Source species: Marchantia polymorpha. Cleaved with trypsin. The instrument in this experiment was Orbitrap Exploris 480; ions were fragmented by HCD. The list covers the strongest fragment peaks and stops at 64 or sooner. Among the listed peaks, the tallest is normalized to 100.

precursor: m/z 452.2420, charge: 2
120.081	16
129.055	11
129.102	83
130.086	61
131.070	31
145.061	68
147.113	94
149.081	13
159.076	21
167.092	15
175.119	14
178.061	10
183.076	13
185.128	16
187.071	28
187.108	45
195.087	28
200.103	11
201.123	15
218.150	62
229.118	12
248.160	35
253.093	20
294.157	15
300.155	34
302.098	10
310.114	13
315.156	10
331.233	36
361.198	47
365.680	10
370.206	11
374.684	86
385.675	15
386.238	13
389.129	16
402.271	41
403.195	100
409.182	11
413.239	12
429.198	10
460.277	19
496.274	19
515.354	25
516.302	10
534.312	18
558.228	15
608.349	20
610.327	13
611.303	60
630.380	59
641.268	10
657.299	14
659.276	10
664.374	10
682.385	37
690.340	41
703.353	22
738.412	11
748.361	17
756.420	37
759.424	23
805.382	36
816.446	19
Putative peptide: SGEDIALAK (confidence 99%)
PTMs: none
Theoretical neutral mass: 902.4709 Da
Mass error: -1.6 ppm
Explained intensity: 38%
Bond coverage: 8 of 8
Observed mass: 902.469 Da
Order taken from the database: none
Fragment assignments:
120.081	16 (n/a)
129.055	11 (n/a)
129.102	83 (y1-H2O)
130.086	61 (y1-NH3)
131.070	31 (n/a)
145.061	68 (b2)
147.113	94 (y1)
149.081	13 (n/a)
159.076	21 (n/a)
167.092	15 (n/a)
175.119	14 (n/a)
178.061	10 (n/a)
183.076	13 (n/a)
185.128	16 (n/a)
187.071	28 (n/a)
187.108	45 (n/a)
195.087	28 (n/a)
200.103	11 (n/a)
201.123	15 (y2-NH3)
218.150	62 (y2)
229.118	12 (n/a)
248.160	35 (n/a)
253.093	20 (n/a)
294.157	15 (n/a)
300.155	34 (int DIA)
302.098	10 (int GED)
310.114	13 (n/a)
315.156	10 (n/a)
331.233	36 (y3)
361.198	47 (n/a)
365.680	10 (n/a)
370.206	11 (n/a)
374.684	86 (n/a)
385.675	15 (n/a)
386.238	13 (n/a)
389.129	16 (b4)
402.271	41 (y4)
403.195	100 (n/a)
409.182	11 (n/a)
413.239	12 (int DIAL)
429.198	10 (int EDIA)
460.277	19 (n/a)
496.274	19 (n/a)
515.354	25 (y5)
516.302	10 (n/a)
534.312	18 (n/a)
558.228	15 (n/a)
608.349	20 (n/a)
610.327	13 (n/a)
611.303	60 (n/a)
630.380	59 (y6)
641.268	10 (n/a)
657.299	14 (n/a)
659.276	10 (n/a)
664.374	10 (n/a)
682.385	37 (n/a)
690.340	41 (n/a)
703.353	22 (n/a)
738.412	11 (n/a)
748.361	17 (n/a)
756.420	37 (n/a)
759.424	23 (y7)
805.382	36 (n/a)
816.446	19 (y8)